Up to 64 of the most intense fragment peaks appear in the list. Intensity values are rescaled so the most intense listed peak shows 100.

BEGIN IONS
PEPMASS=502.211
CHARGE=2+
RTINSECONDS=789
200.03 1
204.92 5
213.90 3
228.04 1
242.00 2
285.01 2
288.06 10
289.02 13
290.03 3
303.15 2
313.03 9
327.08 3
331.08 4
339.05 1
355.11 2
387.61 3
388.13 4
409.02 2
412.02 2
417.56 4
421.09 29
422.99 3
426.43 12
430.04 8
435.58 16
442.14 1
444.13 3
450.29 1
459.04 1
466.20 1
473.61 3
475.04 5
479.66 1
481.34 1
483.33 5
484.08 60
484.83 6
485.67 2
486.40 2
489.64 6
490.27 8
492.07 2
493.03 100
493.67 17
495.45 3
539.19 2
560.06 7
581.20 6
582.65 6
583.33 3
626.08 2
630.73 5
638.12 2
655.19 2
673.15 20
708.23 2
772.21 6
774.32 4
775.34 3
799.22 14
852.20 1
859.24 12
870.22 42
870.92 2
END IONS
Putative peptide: GSSVIHCDAD, 99%
Mods: none; Elemental formula: C39H62N12O17S; Calculated mass: 1002.4077 Da; Bond coverage: 8 of 9; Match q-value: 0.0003; Protein match: C4b-binding protein alpha chain (C4BPA, P04003); Residues: 275-284; Measured neutral mass: 1002.407 Da; Cleavage: one end was not made by the enzyme; Residues whose order the peaks leave open: C7-D8
Peak annotations: 493.03 prec-H2O++, 870.22 b9, 421.09 y8-H2O++, 673.15 y6, 435.58 b9++, 799.22 b8, 859.24 y8, 313.03 b4-H2O, 430.04 y8++, 560.06 y5, 772.21 y7, 581.20 b6, 204.92 y2, 331.08 b4, 444.13 b5, 473.61 y9++, 213.90 b3-H2O, 422.99 y4, 655.19 y6-H2O

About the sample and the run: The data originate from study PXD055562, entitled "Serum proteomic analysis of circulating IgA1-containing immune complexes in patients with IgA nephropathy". Species sampled: Homo sapiens. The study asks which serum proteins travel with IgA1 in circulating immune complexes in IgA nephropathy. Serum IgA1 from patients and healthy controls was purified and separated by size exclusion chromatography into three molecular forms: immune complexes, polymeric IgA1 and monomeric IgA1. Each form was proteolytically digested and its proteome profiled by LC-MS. Peptides were produced with trypsin as the protease. Mass spectrometer: LTQ Orbitrap Velos. Fragment tolerance: 0.5 m/z.